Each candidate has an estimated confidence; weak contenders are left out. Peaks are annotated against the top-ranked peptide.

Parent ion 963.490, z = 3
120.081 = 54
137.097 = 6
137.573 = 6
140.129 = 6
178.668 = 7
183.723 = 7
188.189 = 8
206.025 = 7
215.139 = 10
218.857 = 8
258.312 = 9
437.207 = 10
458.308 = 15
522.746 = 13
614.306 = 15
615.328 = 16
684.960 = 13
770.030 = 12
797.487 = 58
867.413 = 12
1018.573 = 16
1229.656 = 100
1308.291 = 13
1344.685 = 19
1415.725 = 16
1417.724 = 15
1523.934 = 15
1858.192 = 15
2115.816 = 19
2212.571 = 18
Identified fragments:
458.308  y4
797.487  y7
1229.656  y11
615.328  y11(2+)
1344.685  y12
1415.725  y13
215.139  int(TI)
120.081  imm(F)
Interpretation: EAGPMNAGTTIIAFVADPDGYPIELIGR
Certainty: low
Neutral mass: 2887.448 Da

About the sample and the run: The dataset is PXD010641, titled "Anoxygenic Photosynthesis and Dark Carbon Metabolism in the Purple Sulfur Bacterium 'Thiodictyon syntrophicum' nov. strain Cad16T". Source organism: Candidatus Thiodictyon syntrophicum str. Cad16. Cell pellets lysed in sodium deoxycholate, sonicated, digested with iST kit; nanoLC C18 column, Q Exactive DDA, label-free quantification with MaxQuant. Digested with trypsin. Instrument = Q Exactive; fragmentation = HCD.